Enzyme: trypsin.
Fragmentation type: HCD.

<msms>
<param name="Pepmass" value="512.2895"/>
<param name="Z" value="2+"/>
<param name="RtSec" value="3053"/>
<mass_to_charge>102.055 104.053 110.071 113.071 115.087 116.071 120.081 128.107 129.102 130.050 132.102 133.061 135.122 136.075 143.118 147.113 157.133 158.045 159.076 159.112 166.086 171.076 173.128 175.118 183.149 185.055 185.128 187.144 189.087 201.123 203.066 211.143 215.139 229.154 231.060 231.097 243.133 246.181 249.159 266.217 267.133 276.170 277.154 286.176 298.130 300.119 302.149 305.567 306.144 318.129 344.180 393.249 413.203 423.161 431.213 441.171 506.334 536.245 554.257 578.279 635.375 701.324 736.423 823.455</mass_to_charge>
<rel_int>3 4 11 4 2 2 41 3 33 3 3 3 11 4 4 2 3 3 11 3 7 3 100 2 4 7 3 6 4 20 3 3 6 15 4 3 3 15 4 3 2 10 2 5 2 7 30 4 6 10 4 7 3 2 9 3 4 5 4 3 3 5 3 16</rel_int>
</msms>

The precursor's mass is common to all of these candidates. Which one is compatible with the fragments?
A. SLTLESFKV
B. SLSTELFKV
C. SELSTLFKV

The answer is B.

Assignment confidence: 0.99
Peak assignments:
y2+	246.181
y3+	393.249
y4+	506.334
y5+	635.375
y6+	736.423
y7+	823.455
b2+	201.123
y2-NH3+	229.154
a2+	173.128
internal-ST-H2O	171.076
internal-ST	189.087
internal-EL-CO	215.139
internal-TE	231.097
internal-EL	243.133
internal-FK	276.170
internal-STE-H2O	300.119
internal-STE	318.129
internal-TEL	344.180
internal-LSTE	431.213
immonium E	102.055
immonium F	120.081